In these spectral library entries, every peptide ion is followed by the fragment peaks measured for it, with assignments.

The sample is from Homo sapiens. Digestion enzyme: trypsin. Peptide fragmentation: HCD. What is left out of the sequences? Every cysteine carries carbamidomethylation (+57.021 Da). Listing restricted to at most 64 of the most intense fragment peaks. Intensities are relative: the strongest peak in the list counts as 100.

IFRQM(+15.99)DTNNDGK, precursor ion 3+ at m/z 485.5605
102.055:15
110.071:12
112.087:4 <imm R-NH3>
120.081:29 <imm F>
129.102:55 <y1-H2O>
130.086:12 <y1-NH3>
136.062:4
141.066:4
147.113:21 <y1>
159.076:6
186.123:8 <y2-H2O>
187.107:4 <y2-NH3>
204.134:65 <y2>
217.081:4 <int(DT)>
226.155:7
233.164:24 <a2>
244.166:9
261.159:5 <b2>
300.684:9
304.177:7 <int(FR)>
314.680:4
319.160:12 <y3>
372.704:6
404.191:4 <b6++>
417.259:5 <b3>
433.201:11 <y4>
452.896:4
463.561:4
463.894:6
464.237:10
479.235:4
479.571:5
480.242:7
515.259:4
529.231:4 <y5-H2O>
530.218:4 <y5-NH3>
537.750:5
538.254:9
545.320:6 <b4>
547.242:17 <y5>
557.244:5
565.762:21 <y10-CH4SO++>
579.270:5 <int(FRQM(+15.99))>
589.247:7 <y10-NH3++>
594.769:7
595.266:12
597.763:33 <y10++>
599.303:7
630.293:24
630.785:18
639.297:64 <y11-CH4SO++>
647.296:4
648.292:20 <y6>
653.777:4
654.273:4
660.291:5
662.287:18 <y11-H2O++>
662.783:21 <y11-NH3++>
671.295:100 <y11++>
694.296:9
763.316:7 <y7>
795.334:4
1074.463:9
1138.449:10
Confidence: very high